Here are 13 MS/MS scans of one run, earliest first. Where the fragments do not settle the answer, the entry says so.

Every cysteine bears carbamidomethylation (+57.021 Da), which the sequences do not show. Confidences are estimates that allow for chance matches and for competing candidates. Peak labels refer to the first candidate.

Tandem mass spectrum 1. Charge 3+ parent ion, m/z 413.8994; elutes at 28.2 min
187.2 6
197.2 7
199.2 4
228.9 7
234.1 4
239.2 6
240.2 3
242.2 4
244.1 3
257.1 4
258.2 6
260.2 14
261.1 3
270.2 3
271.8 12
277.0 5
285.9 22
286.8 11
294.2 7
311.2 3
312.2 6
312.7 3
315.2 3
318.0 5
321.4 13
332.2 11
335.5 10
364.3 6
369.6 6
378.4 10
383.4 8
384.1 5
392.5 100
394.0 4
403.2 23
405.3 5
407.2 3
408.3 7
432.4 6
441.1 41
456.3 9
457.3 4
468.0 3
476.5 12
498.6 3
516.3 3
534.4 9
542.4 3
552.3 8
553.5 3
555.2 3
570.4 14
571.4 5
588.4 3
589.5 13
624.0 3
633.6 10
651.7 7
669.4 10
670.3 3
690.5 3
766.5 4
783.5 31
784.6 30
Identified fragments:
  260.2 y2 +LK
  456.3 y4 +PV
  294.2 b2 +HR
  570.4 b4 +FE
  285.9 b4++
  669.4 b5 +V
  335.5 b5++
  392.5 b6++ +N(+0.98)
  441.1 b3 or b7++
  552.3 b4-H2O or y9++
First choice: HRFEVN(+0.98)PVLK
Reliability: 80%
Could also be: anything else (confidence 20%)

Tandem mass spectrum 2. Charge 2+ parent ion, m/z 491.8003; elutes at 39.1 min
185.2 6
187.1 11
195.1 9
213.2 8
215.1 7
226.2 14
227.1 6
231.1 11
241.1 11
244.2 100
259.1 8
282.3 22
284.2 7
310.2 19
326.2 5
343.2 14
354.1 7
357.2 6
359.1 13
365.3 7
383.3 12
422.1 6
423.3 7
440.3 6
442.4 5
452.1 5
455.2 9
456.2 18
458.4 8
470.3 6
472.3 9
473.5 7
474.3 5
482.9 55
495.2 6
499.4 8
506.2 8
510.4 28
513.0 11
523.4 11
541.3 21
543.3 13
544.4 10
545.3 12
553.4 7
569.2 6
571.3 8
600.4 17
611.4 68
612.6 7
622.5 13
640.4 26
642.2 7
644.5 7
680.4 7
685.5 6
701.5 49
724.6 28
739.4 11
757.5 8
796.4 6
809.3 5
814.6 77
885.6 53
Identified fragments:
  244.2 y2 +PK
  343.2 y3 +V
  442.4 y4 +V
  600.4 y6 +SA
  701.5 y7 +T
  814.6 y8 +L
  885.6 y9 +A
  282.3 b3 +PAL
  383.3 b4 +T
  470.3 b5 +S
  541.3 b6 +A
  640.4 b7 +V
  739.4 b8 +V
  226.2 y2-H2O
  326.2 y3-NH3
  365.3 b4-H2O
  523.4 b6-H2O
  622.5 b7-H2O
  482.9 precursor-H2O++
First choice: PALTSAVVPK
Reliability: 99%
Order taken from the database: P9-K10

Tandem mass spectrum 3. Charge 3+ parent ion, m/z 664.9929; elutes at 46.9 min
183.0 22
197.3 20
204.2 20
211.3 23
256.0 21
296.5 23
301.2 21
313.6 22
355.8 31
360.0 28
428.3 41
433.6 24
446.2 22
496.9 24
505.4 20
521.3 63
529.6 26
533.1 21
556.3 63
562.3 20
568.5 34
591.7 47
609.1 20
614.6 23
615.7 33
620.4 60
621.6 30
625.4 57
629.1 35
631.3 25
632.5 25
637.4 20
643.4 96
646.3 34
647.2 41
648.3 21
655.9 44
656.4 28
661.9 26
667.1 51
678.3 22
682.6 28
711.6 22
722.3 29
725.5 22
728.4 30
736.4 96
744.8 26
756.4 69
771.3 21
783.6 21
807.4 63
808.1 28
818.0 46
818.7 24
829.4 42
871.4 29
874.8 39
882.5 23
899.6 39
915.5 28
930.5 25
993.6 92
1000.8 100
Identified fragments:
  204.2 y2 +GK
  521.3 y5 +TTD
  736.4 y7 +SQ
  807.4 y8 +A
  993.6 y9 +W
  783.6 y14++
  428.3 b4
  556.3 b5 +Q
  643.4 b6 +S
  756.4 b7 +I
  871.4 b8 +N(+0.98)
  301.2 y3-H2O
  631.3 y6-H2O
  625.4 b6-H2O
First choice: RSALQSIN(+0.98)EWASQTTDGK
Reliability: 95%
Order taken from the database: R1-L4, S12-Q13, T14-D16, G17-K18

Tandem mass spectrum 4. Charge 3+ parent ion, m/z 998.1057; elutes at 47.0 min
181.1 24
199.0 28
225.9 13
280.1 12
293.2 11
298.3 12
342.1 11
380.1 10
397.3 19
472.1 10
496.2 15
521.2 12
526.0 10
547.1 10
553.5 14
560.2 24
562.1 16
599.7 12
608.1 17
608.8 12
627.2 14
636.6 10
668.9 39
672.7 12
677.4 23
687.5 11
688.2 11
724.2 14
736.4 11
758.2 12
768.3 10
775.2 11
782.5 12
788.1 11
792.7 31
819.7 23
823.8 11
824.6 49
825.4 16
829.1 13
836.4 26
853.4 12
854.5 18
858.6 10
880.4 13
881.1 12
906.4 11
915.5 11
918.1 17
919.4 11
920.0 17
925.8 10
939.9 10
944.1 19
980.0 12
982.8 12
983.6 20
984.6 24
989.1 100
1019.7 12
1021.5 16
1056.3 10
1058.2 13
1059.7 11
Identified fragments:
  677.4 y5
  792.7 y6 +D
  1021.5 y8 +TQ
  823.8 y14++
  782.5 b7
First choice: KPENPSESDTEEPTICGPTQDDFHMK with an M+3 precursor
Reliability: 75%
Could also be: anything else (confidence 25%)

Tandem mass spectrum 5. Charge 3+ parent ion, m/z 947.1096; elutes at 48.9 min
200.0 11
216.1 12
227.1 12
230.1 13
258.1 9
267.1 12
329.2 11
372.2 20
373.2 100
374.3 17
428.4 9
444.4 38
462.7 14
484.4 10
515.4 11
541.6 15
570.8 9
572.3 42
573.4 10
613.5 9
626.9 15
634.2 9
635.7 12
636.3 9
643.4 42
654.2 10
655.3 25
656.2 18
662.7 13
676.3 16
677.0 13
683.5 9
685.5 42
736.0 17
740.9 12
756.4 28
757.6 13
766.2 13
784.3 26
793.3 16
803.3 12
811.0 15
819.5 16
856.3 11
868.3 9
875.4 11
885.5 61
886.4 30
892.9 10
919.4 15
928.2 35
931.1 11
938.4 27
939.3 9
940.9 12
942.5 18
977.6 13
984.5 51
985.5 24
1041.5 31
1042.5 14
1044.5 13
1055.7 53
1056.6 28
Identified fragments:
  373.2 y3 +PEK
  444.4 y4 +A
  515.4 y5 +A
  572.3 y6 +G
  643.4 y7 +A
  885.5 y9 +EL
  984.5 y10 +V
  1055.7 y11 +A
  267.1 b2 +EH
  784.3 b7
  942.5 b9 +TG
  1041.5 b10 +V
  636.3 b12++ +DN(+0.98)
  793.3 b15++ +VQS
  892.9 b17++ +AQ
  928.2 b18++ +A
  756.4 y8 or a7
  374.3 y3 iso1
  573.4 y6 iso1
  886.4 y9 iso1
  985.5 y10 iso1
  1056.6 y11 iso1
First choice: EHATCGQTGVDN(+0.98)VQSAQAVELAGAAPEK
Reliability: 60%
Could also be: EHATCGQTGVDNVQ(+0.98)SAQAVELAGAAPEK (confidence 25%); EHATCGQTGVDNVQSAQ(+0.98)AVELAGAAPEK (confidence 5%)
Same sequence; the site is what is uncertain.

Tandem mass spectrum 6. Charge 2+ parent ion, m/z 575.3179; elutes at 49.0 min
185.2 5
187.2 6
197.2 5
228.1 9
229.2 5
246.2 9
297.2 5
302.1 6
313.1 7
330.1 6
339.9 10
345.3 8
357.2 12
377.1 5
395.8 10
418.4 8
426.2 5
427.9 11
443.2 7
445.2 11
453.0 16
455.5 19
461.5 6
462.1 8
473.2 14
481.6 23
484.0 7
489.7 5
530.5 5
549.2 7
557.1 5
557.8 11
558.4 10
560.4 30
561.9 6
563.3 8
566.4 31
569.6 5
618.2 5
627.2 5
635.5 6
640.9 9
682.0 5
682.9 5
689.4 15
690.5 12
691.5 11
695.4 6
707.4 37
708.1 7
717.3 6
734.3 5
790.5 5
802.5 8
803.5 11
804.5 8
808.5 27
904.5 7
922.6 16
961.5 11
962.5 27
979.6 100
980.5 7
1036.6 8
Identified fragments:
  246.2 y2 +VK
  345.3 y3 +V
  473.2 y4 +Q
  560.4 y5 +S
  707.4 y6 +F
  808.5 y7 +T
  922.6 y8 +N
  979.6 y9 +G
  228.1 b3 +GIG
  443.2 b5 +NT
  904.5 b9
  689.4 y6-H2O
  790.5 y7-H2O
  395.8 y7-H2O++
  961.5 y9-H2O
  962.5 y9-NH3
  426.2 b5-NH3
  566.4 precursor-H2O++
  980.5 y9 iso1
First choice: GIGNTFSQVVK
Reliability: 99%
Order taken from the database: G1-I2, V10-K11

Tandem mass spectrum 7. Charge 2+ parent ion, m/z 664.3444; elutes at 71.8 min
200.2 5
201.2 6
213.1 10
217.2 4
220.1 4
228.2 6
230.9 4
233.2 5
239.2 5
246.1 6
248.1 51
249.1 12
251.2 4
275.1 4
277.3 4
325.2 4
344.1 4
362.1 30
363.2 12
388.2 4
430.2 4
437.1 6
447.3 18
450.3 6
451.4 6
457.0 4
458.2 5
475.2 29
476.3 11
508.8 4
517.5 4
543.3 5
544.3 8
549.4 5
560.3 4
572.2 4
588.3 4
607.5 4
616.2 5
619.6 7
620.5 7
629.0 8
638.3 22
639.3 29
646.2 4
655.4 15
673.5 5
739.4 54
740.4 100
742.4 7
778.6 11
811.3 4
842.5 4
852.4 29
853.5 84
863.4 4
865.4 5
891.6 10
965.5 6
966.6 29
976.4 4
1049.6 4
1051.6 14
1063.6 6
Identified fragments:
  246.1 y2 +AR
  588.3 y5 +ARD
  852.4 y7 +YT
  965.5 y8 +L
  362.1 b3 +YTP
  475.2 b4 +L
  638.3 b5 +Y
  739.4 b6 +T
  966.6 b8 +AR
  228.2 y2-H2O
  447.3 a4
  476.3 b4 iso1
First choice: YTPLYTARDAR with an M+1 precursor
Reliability: 98%
Order taken from the database: Y1-P3, A7-R8, A10-R11

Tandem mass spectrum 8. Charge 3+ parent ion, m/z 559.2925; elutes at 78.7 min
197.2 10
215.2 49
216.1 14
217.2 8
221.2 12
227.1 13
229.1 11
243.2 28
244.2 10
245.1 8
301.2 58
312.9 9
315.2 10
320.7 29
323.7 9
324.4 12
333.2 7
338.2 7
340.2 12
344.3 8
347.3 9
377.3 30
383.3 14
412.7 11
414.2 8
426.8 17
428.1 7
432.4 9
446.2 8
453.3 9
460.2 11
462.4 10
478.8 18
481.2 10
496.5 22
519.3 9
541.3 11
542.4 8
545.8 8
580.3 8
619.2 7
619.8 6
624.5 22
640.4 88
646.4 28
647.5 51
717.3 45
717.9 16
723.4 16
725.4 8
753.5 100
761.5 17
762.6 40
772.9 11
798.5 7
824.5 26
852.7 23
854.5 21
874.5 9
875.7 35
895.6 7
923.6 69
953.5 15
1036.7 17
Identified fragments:
  333.2 y3 +TGR
  432.4 y4 +V
  519.3 y5 +S
  854.5 y8 +MGF
  545.8 y10++ +HV
  619.2 y11++ +F
  446.2 y12+++ +V
  717.3 y13++ +P
  243.2 b2 +IE
  340.2 b3 +P
  315.2 y3-H2O
  215.2 a2
  723.4 y7 or b6
  953.5 y9 or b8
First choice: IEPVFHVMGFSVTGR
Reliability: 90%
Order taken from the database: I1-E2, H6-V7, M8-F10, T13-R15

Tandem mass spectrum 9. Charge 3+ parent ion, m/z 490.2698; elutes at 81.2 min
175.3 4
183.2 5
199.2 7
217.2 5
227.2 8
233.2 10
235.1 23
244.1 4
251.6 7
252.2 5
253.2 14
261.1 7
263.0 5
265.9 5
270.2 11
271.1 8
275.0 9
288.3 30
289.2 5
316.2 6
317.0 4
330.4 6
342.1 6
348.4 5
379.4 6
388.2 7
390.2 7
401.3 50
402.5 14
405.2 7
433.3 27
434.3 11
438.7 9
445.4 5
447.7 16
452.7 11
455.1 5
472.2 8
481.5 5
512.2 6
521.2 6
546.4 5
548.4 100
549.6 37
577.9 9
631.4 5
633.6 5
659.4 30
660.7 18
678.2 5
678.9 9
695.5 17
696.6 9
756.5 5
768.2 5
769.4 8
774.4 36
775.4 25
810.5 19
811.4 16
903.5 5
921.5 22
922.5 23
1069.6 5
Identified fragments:
  175.3 y1 +R
  288.3 y2 +L
  401.3 y3 +L
  548.4 y4 +F
  275.0 y4++
  695.5 y5 +F
  348.4 y5++
  810.5 y6 +N(+0.98)
  270.2 b2 +IR
  433.3 b3 +Y
  217.2 b3++
  659.4 b5 +PE
  330.4 b5++
  774.4 b6 +N(+0.98)
  921.5 b7 +F
  922.5 y7-NH3
  252.2 b2-H2O
  253.2 b2-NH3
  903.5 b7-H2O
  402.5 y3 iso1
  549.6 y4 iso1
  696.6 y5 iso1
First choice: IRYPEN(+0.98)FFLLR
Reliability: 99%
Order taken from the database: I1-R2, P4-E5

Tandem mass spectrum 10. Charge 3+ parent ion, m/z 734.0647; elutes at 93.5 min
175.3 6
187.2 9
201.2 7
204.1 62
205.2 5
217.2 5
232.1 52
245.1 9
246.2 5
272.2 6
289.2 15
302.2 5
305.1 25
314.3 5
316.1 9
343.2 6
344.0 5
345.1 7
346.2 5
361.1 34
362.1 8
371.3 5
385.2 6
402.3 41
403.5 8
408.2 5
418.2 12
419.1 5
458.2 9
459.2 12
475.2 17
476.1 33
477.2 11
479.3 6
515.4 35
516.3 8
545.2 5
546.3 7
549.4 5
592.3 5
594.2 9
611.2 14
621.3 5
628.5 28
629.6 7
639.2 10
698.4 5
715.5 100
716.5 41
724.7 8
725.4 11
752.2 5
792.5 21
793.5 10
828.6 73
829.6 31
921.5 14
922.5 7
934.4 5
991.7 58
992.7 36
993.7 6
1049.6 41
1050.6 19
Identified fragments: none made
First choice: no confident match

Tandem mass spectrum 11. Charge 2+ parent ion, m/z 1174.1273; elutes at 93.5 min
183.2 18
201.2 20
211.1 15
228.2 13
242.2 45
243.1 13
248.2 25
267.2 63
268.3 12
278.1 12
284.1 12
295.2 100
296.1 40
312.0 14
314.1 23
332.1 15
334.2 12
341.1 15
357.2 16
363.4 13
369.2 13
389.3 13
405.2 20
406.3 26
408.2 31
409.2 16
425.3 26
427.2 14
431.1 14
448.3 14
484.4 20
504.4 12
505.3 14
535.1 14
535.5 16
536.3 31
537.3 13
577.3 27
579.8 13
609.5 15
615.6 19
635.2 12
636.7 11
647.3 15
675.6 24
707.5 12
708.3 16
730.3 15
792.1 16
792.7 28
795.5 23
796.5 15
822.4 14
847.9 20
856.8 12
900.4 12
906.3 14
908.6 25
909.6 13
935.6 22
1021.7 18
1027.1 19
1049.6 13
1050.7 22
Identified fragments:
  248.2 y2 +TK
  448.3 y4 +AE
  795.5 y7 +FLS
  908.6 y8 +I
  1021.7 y9 +L
  792.1 y14++
  856.8 y15++ +E
  295.2 b2 +MY
  408.2 b3 +I
  536.3 b4 +Q
  267.2 a2
  537.3 b4 iso1
  796.5 y7 iso1
  909.6 y8 iso1
First choice: MYIQVEPVLDHLIFLSAETK with an M+1 precursor
Reliability: 99%
Order taken from the database: M1-Y2, P7-H11, F14-S16, A17-E18, T19-K20

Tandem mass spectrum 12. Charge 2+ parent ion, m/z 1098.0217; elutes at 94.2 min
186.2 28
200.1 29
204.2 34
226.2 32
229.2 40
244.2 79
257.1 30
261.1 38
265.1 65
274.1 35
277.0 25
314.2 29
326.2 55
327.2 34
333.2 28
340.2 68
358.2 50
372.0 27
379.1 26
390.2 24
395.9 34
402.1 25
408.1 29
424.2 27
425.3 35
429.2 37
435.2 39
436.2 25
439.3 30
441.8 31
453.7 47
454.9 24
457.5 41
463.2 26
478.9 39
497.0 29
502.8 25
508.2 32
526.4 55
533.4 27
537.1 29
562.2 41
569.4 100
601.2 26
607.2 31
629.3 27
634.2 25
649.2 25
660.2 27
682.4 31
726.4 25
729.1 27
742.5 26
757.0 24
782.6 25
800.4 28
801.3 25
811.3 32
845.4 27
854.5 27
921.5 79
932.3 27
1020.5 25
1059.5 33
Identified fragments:
  261.1 y2 +NK
  660.2 y6
  186.2 b2 +NA
  257.1 b3 +A
  358.2 b4 +T
  429.2 b5 +A
  845.4 b8 +KKC
  340.2 b4-H2O
  229.2 a3
First choice: NAATAKKCVSCQNTNPTSNK with an M+1 precursor
Reliability: 60%
Could also be: anything else (confidence 40%)

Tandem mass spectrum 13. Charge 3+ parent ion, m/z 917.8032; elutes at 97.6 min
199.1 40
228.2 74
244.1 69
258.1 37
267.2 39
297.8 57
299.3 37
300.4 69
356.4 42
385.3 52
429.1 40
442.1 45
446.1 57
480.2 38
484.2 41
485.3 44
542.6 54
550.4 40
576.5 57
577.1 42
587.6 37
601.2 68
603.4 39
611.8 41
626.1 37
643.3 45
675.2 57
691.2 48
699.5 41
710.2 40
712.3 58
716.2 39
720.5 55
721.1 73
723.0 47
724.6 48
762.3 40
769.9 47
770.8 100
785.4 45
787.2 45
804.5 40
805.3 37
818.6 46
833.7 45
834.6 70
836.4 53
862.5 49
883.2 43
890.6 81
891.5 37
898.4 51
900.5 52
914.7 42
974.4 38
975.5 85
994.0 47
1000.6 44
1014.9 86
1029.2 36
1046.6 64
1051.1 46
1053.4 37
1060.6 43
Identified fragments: none made
First choice: unassigned

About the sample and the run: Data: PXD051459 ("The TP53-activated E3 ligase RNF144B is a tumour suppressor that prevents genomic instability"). Sample origin: Mus musculus. The study asks which proteins the TP53 target E3 ubiquitin ligase RNF144B controls during suppression of transformation. Oncogene-expressing (E1A and HRas G12V) mouse embryonic fibroblasts carrying a control shRNA against Renilla luciferase or an shRNA against Rnf144b were compared by label-free steady-state proteomics in three biological replicates each. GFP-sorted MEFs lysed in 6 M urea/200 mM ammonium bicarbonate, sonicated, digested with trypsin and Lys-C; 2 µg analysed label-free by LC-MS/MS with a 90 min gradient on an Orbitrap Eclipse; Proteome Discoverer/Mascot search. Experimental condition: material: oncogene-expressing (E1A, HRas G12V) mouse embryonic fibroblasts; genotype: Rnf144b knockdown (shRNA); medium: DMEM with 10% FBS. Protein cleavage by trypsin. These are HCD spectra acquired on Orbitrap Eclipse. Expect fragment mass errors of up to 0.5 m/z.